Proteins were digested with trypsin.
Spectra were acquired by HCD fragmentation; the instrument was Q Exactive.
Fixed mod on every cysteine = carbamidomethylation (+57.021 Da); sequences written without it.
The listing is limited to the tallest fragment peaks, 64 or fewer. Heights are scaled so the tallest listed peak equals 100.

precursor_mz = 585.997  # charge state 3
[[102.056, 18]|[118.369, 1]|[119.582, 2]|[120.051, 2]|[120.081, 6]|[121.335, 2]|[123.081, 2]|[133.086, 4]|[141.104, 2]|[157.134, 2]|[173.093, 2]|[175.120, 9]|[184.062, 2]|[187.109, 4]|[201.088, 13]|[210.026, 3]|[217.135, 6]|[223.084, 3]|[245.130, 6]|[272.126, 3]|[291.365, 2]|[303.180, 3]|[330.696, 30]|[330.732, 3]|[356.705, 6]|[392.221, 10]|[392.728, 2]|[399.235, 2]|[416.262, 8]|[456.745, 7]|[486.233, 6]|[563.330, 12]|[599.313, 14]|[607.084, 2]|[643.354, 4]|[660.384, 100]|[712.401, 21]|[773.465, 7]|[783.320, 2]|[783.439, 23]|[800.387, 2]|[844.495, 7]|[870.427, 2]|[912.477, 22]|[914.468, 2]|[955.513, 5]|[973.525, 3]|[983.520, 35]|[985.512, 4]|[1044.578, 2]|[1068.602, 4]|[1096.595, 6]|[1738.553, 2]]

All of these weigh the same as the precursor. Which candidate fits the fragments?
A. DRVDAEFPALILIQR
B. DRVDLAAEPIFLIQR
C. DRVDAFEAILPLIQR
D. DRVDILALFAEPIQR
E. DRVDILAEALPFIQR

Choice E (DRVDILAEALPFIQR). Matching the b and y ions to the spectrum gives 4 for A, 6 for B, 4 for C, 10 for D and 19 for E.

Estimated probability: 99%
Peak annotations:
imm E: 102.056
imm F: 120.081
internal-AE-CO: 173.093
y(1): 175.120
internal-AE: 201.088
internal-PF-CO: 217.135
internal-PF: 245.130
internal-AEA: 272.126
y(2): 303.180
y(5)²⁺: 330.696
b(6)²⁺: 356.705
b(7)²⁺: 392.221
y(3)-NH3: 399.235
y(3): 416.262
b(8)²⁺: 456.745
b(4): 486.233
y(4): 563.330
b(5): 599.313
y(5)-NH3: 643.354
y(5): 660.384
b(6): 712.401
y(6): 773.465
b(7): 783.439
y(7): 844.495
b(8): 912.477
b(9): 983.520
y(9): 1044.578
a(10): 1068.602
b(10): 1096.595